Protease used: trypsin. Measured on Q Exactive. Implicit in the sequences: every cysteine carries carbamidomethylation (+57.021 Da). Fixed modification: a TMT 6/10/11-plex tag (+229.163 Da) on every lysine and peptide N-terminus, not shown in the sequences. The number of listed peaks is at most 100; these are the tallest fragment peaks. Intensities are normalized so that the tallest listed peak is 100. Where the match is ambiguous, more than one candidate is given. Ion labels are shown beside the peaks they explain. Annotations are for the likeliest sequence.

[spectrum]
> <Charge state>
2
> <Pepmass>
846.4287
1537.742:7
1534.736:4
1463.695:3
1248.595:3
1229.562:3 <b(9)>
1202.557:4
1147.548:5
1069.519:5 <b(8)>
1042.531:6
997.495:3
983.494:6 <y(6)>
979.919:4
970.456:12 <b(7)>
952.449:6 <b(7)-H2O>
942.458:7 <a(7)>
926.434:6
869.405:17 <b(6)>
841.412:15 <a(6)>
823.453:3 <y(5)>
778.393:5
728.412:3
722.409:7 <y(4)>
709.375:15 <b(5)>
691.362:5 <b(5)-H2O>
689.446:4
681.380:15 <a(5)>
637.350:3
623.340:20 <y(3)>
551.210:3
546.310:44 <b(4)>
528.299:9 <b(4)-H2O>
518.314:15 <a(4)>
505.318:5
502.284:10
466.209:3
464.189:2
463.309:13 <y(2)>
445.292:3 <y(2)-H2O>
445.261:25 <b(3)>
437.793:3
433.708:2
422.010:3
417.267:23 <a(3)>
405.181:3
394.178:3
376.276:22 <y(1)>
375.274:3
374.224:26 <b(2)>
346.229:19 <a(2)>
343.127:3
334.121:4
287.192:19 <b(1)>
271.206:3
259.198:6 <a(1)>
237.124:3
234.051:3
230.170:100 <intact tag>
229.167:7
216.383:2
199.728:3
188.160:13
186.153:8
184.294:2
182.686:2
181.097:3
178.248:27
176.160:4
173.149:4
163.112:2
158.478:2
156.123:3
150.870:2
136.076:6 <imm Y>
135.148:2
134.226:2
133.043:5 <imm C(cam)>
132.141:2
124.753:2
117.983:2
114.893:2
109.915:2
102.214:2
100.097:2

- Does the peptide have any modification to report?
  No modifications to list.

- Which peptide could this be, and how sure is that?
  GSATYCTVCSK
How sure: 99%

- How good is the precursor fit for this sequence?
  The mass error is +0.3 ppm, as the calculated m/z is 846.4285.

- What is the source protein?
  Cytoplasmic 60S subunit biogenesis factor ZNF622 (ZNF622, Q969S3), residues 64 to 74.

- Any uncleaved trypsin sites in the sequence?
  None present.